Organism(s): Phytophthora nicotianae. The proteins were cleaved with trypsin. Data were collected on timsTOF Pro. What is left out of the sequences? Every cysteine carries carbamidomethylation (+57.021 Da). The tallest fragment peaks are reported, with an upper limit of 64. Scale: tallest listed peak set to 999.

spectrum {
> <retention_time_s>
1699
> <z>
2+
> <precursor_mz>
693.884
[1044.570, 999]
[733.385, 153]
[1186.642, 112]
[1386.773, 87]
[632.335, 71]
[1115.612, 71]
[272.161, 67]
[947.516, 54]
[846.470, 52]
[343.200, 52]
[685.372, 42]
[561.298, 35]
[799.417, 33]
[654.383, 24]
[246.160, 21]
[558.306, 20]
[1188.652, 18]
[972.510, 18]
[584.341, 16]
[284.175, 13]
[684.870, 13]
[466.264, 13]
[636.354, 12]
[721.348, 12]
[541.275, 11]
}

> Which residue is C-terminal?
Arginine, written R.

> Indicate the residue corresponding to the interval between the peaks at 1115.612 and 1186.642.
A gap of 71.030 fits alanine (A), residue mass 71.037.

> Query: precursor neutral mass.
1385.753 Da, calculated as (m/z − 1.00728) × 2.

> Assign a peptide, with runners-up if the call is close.
SIAAPTITASLDAR [99%]

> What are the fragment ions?
y2+: 246.160
b3+: 272.161
b4+: 343.200
y11++: 558.306
y5+: 561.298
y6+: 632.335
b7+: 654.383
parent-H2O++: 684.870
parent-NH3++: 685.372
y7+: 733.385
y8+: 846.470
y9+: 947.516
y10+: 1044.570
y11+: 1115.612
y12+: 1186.642

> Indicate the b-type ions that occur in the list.
b3, b4 and b7.

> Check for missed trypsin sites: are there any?
The peptide contains none.